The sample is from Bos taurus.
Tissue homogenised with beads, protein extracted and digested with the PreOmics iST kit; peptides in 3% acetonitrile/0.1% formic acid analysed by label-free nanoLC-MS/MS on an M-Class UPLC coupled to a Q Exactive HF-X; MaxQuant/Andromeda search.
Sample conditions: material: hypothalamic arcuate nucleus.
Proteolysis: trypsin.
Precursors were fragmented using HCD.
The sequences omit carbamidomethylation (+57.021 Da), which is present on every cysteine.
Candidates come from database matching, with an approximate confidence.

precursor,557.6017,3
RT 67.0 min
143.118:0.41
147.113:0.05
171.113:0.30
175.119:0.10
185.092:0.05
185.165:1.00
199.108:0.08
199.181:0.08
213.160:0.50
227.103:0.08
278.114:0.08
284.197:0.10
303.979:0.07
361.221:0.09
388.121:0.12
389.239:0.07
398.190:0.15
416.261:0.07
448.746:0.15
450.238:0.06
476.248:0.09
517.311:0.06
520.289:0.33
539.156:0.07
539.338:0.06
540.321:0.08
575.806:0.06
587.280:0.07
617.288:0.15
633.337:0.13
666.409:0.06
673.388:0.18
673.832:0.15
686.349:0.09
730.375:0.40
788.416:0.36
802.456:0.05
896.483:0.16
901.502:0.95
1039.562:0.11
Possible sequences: {"EEM[+15.9949]PEPFEHLLQR": "90%"}
Modifications: oxidation on M3 | Theoretical neutral mass: 1669.7770 Da | Bond coverage: 5 of 12 | Taxon: Bos taurus | Precursor neutral mass: 1669.783 Da | Stretches of unproven order: E1-M3, P4-E5, P6-E8, H9-L10, L11-Q12
Assignments:
143.118:0.41 [unassigned]
147.113:0.05 [unassigned]
171.113:0.30 [unassigned]
175.119:0.10 [y1+]
185.092:0.05 [unassigned]
185.165:1.00 [unassigned]
199.108:0.08 [unassigned]
199.181:0.08 [unassigned]
213.160:0.50 [unassigned]
227.103:0.08 [unassigned]
278.114:0.08 [unassigned]
284.197:0.10 [unassigned]
303.979:0.07 [unassigned]
361.221:0.09 [unassigned]
388.121:0.12 [b3-H2O+]
389.239:0.07 [unassigned]
398.190:0.15 [unassigned]
416.261:0.07 [y3+]
448.746:0.15 [unassigned]
450.238:0.06 [unassigned]
476.248:0.09 [unassigned]
517.311:0.06 [unassigned]
520.289:0.33 [y8++]
539.156:0.07 [unassigned]
539.338:0.06 [unassigned]
540.321:0.08 [unassigned]
575.806:0.06 [y9-H2O++]
587.280:0.07 [unassigned]
617.288:0.15 [unassigned]
633.337:0.13 [y10++]
666.409:0.06 [y5+]
673.388:0.18 [unassigned]
673.832:0.15 [unassigned]
686.349:0.09 [unassigned]
730.375:0.40 [unassigned]
788.416:0.36 [unassigned]
802.456:0.05 [unassigned]
896.483:0.16 [unassigned]
901.502:0.95 [unassigned]
1039.562:0.11 [y8+]
Likely also present: VILDGNILEK (2+), giving y1+ = 147.113; b2+ = 213.160; y3+ = 389.239; y6+ = 673.388; y7+ = 788.416; y8+ = 901.502